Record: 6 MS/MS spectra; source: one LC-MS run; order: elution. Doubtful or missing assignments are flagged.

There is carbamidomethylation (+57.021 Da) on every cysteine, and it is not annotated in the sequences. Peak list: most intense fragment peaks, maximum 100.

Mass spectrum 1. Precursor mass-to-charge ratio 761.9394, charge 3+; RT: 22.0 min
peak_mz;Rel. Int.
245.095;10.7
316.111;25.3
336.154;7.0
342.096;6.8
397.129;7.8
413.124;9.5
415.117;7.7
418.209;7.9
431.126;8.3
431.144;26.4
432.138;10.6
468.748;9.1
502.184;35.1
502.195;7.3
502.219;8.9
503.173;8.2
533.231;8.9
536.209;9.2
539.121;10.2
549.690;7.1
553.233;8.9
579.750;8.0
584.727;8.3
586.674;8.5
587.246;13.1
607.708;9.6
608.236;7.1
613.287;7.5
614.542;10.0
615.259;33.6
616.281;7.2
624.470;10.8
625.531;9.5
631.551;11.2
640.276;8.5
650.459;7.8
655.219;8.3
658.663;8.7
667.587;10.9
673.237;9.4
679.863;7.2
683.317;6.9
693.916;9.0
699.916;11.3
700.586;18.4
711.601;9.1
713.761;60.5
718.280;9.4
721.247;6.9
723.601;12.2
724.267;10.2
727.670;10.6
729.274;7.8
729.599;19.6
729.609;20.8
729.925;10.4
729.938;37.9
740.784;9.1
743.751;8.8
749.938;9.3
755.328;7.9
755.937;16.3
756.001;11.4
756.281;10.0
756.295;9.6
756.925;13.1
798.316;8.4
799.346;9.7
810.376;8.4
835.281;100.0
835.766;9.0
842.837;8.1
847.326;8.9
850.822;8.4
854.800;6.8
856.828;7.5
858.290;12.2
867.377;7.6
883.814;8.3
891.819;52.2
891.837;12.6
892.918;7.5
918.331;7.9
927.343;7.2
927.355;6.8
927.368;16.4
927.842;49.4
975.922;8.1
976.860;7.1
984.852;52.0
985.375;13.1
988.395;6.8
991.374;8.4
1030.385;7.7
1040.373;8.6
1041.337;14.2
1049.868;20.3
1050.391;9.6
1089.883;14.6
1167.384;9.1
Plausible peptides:
* DAEDAIY(ph)GRN(deam)GY(ph)DYGQCR (tentative)
Measured neutral mass: 2282.796 Da
Annotation: y(12)++ 835.281, y(11)++ 713.761, y(13)++ 891.819, y(15)++ 984.852, b(5) 502.184, b(6) 615.259, b(4) 431.144, b(3) 316.111, parent-H2O+++ 755.937, y(7) 1041.337, y(17)+++ 723.601, b(7) 858.290, y(16)+++ 699.916, b(4)-H2O 413.124, b(9)++ 536.209, y(4)-H2O 502.219, b(12)++ 743.751, y(16)-H2O++ 1040.373, y(6) 798.316, b(10)-H2O++ 584.727, y(14)-H2O++ 918.331, parent-H3PO4+++ 729.274, y(14)++ 927.343, y(8)++ 549.690

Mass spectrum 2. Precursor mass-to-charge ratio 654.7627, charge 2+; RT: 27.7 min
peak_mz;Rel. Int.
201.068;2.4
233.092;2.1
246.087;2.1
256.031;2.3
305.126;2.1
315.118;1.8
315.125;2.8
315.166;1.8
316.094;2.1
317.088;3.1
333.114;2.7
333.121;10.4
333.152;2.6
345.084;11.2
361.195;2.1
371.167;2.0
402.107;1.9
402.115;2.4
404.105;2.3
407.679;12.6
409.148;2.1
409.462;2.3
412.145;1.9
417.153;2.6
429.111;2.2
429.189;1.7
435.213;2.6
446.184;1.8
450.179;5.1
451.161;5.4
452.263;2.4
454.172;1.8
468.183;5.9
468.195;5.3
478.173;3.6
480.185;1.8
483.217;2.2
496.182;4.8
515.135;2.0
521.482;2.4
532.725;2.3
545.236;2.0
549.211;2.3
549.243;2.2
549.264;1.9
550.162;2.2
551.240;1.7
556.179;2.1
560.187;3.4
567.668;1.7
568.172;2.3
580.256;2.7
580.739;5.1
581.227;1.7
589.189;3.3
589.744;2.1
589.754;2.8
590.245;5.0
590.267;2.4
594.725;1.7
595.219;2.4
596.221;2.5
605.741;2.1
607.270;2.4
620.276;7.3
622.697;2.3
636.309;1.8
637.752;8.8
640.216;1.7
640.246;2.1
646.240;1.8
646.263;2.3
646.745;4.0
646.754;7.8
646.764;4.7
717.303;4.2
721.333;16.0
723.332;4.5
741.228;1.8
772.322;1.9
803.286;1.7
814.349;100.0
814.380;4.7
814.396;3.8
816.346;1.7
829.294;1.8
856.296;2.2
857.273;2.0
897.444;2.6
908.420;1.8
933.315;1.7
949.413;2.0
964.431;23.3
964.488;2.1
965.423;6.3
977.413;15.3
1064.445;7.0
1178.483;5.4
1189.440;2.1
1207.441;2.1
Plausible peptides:
* TY(ph)GWTANMER (confident)
Chemical formula: C53H78N15O20PS
Cleavages seen: 6 of 9
Measured neutral mass: 1307.511 Da
Annotation: y(8) 964.431, y(6) 721.333, b(2) 345.084, y(5) 620.276, a(2) 317.088, y(9)-H2O++ 595.219, b(7)-H2O 856.296, y(4) 549.243, y(9) 1207.441, y(9)-H2O 1189.440, b(7)-NH3 857.273, b(3) 402.107, parent-NH3++ 646.240

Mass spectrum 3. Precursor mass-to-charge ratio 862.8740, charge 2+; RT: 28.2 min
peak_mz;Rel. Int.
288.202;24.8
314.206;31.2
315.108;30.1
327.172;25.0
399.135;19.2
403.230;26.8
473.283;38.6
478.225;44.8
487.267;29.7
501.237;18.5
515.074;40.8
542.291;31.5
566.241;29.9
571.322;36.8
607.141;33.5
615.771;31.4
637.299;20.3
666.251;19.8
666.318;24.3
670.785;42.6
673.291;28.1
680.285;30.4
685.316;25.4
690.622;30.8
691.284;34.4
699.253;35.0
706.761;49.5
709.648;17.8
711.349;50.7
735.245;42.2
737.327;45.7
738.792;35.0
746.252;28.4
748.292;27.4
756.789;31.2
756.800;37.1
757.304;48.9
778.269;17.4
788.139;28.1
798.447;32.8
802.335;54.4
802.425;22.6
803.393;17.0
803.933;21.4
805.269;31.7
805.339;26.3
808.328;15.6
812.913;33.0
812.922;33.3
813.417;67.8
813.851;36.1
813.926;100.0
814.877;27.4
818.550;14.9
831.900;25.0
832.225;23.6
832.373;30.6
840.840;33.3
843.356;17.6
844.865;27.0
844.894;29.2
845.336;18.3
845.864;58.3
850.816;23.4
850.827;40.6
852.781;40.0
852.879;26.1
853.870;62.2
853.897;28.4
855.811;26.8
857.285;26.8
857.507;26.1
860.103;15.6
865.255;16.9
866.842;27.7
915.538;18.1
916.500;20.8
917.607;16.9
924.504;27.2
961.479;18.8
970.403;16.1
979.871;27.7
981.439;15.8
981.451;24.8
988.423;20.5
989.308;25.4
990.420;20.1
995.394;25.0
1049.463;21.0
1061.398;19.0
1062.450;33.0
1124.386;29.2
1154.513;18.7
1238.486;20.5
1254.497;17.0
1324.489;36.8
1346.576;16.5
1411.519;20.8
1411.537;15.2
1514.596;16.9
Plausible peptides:
* IVTSTY(ph)GWTANM(ox)ER (doubtful)
Measured neutral mass: 1723.733 Da
Annotation: parent-H2O++ 853.870, b(7) 802.335, y(12)++ 13C 757.304, y(6) 737.327, y(12)++ 756.800, y(10) 1324.489, b(3) 314.206, y(12)-NH3++ 748.292, b(8) 988.423, b(8)-H2O 970.403, y(11) 1411.537

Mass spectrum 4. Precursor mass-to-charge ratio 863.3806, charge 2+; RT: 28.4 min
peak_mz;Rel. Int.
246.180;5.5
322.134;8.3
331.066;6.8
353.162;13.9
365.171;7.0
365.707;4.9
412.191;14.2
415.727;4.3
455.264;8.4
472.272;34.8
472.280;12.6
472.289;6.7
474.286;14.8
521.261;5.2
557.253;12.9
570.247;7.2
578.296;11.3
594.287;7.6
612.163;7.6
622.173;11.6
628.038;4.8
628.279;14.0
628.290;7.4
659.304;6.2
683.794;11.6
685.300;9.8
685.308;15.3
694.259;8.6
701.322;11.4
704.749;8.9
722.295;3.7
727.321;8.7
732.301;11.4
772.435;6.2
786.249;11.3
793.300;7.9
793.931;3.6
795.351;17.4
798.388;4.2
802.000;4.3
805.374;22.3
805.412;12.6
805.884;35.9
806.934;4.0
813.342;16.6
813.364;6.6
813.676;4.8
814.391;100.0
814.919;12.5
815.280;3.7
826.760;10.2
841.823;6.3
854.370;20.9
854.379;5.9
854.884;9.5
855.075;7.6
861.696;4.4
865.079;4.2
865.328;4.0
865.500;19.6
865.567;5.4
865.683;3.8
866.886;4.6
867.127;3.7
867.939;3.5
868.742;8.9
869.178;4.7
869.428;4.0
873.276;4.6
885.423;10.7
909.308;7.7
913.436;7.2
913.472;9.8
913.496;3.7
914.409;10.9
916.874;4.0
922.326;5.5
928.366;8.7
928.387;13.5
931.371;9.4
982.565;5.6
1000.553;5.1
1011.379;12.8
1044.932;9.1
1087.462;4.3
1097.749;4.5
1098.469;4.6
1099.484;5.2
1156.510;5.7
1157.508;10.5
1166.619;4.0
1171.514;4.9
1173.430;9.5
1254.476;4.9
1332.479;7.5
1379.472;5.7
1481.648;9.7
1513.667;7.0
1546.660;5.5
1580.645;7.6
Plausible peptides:
* HGGTGFAGIDSSS(ph)PEVK (fairly confident)
* HGGTGFAGIDS(ph)SSPEVK (doubtful)
Chemical formula: C70H109N20O29P
Cleavages seen: 9 of 16
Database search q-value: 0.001
From protein: Poly(rC)-binding protein 1 (PCBP1, Q15365)
Position in protein: 252-268
Protein's organism: Homo sapiens
Measured neutral mass: 1724.747 Da
Annotation (top candidate): parent-H3PO4++ 814.391, parent-H2O++ 854.370, y(7) 813.342, b(8) 685.308, b(7) 628.279, b(4) 353.162, b(6) 557.253, y(4) 472.280, b(16)-H3PO4 1481.648, y(8) 928.366, y(15)-H2O 1513.667, b(13)-H3PO4 1156.510, y(2) 246.180, b(13) 1254.476, y(10) 1098.469, b(12) 1087.462, b(9) 798.388

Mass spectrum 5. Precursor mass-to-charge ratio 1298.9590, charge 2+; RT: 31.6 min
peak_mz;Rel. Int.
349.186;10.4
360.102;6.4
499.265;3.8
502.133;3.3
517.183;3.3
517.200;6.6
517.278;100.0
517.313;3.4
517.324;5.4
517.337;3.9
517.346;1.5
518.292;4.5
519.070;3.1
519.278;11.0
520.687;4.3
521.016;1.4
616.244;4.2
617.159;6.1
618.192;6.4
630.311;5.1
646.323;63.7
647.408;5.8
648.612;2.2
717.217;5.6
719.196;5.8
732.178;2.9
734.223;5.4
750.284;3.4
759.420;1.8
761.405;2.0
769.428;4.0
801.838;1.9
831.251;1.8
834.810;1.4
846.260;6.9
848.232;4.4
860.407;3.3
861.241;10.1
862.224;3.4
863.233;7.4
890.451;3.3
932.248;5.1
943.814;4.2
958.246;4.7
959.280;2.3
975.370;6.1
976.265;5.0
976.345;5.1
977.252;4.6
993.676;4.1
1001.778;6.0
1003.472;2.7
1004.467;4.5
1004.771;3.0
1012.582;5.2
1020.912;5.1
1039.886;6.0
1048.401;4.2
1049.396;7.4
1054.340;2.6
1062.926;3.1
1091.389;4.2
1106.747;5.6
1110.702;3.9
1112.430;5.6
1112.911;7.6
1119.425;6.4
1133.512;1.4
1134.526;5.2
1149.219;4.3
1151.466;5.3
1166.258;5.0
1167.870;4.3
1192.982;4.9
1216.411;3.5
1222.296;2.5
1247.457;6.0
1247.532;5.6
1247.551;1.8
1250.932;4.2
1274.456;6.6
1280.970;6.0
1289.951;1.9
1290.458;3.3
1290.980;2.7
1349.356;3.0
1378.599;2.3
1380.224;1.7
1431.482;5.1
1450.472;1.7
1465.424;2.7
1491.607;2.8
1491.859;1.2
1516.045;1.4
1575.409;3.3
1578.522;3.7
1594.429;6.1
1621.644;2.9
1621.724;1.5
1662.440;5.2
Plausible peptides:
* EDEEDDEDEDEDEDEIEPAAMK (fairly confident)
Chemical formula: C101H149N23O55S
Cleavages seen: 10 of 21
From protein: Nucleolin (NCL, P19338)
Position in protein: 155-176
Protein's organism: Homo sapiens
Measured neutral mass: 2595.903 Da
Annotation: y(5) 517.278, y(6) 646.323, y(3) 349.186, b(5) 618.192, internal-EDD 360.102, y(19)++ 1112.430, parent-NH3++ 1290.458, y(13) 1491.607, y(9) 1003.472, b(12) 1465.424, b(8)-H2O 959.280, parent-H2O++ 1289.951, y(14)-H2O++ 801.838, y(11) 1247.551, y(7) 759.420

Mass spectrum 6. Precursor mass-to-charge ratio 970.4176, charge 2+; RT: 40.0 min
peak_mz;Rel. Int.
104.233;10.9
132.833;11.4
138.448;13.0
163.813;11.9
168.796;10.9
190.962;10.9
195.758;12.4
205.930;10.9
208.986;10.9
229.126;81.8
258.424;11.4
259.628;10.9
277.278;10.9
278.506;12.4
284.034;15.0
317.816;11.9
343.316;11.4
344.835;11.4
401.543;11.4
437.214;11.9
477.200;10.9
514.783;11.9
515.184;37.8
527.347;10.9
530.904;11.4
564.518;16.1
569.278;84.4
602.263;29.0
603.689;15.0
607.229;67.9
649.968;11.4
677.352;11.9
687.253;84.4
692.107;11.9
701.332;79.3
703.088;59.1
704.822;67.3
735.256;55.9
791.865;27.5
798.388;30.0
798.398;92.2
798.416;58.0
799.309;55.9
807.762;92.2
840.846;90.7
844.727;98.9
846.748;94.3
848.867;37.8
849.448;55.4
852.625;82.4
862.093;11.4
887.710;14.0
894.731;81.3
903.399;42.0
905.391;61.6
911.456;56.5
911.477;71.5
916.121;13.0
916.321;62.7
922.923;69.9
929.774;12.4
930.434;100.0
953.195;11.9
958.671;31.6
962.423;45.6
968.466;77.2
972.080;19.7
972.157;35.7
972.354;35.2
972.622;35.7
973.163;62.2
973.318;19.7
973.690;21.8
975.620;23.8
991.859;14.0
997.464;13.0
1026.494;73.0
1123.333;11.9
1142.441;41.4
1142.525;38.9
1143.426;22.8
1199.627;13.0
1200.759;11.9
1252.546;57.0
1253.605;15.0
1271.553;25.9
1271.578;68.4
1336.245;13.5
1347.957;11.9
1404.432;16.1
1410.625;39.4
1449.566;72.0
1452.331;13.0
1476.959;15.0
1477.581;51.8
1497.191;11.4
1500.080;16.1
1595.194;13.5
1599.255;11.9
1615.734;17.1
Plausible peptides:
* GWDSSHEDDLPVY(ph)LAR (tentative)
Measured neutral mass: 1938.821 Da
Annotation: y(2)-NH3 229.126, y(5) 701.332, y(8) 1026.494, y(7) 911.477, y(10)-H2O 1252.546, b(7) 799.309, b(10) 1142.441, b(9)++ 515.184, y(14)++ 848.867, y(6) 798.388, y(4) 602.263

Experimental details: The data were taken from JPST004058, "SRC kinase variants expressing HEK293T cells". Material from Homo sapiens was analysed. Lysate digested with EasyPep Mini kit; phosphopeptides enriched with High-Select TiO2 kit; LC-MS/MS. The sample: strain: HEK293T; material: cell lysate; extract: TiO2 phosphopeptide enrichment. Cleaved with trypsin.